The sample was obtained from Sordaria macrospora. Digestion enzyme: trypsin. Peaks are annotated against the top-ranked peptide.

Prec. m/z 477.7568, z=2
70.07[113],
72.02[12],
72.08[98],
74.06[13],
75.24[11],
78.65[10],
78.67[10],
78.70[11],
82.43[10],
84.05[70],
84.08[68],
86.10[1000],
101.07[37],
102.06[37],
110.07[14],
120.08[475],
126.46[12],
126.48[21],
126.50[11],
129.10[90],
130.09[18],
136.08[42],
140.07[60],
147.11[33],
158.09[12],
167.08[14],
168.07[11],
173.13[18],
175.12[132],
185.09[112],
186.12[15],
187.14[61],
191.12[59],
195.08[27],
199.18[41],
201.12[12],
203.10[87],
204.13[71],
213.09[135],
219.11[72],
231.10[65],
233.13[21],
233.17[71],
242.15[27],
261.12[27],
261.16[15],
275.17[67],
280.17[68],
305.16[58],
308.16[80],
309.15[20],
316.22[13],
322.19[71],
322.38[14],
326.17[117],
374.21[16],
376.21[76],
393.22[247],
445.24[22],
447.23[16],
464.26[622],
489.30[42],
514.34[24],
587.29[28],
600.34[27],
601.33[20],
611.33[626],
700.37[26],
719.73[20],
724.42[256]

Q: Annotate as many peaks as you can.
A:
m/z 175.12: y1 +R
m/z 322.19: y2 +F
m/z 393.22: y3 +A
m/z 464.26: y4 +A
m/z 611.33: y5 +F
m/z 724.42: y6 +L
m/z 231.10: b2 +ET
m/z 158.09: y1-NH3
m/z 305.16: y2-NH3
m/z 447.23: y4-NH3
m/z 213.09: b2-H2O
m/z 326.17: b3-H2O
m/z 102.06: a1
m/z 203.10: a2
m/z 191.12: internal FA-CO
m/z 219.11: internal FA
m/z 74.06: imm T
m/z 84.05: imm E-H2O
m/z 86.10: imm L/I
m/z 120.08: imm F

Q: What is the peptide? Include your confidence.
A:
#1 ETLFAAFR (secure)

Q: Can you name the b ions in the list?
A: b2.

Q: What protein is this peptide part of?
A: Nudix hydrolase domain-containing protein (SMACR_07766, A0A8S8ZQU7), residues 159 to 166.

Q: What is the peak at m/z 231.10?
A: At m/z 231.10: b2, corresponding to the first 2 residues (ET), charge 1+.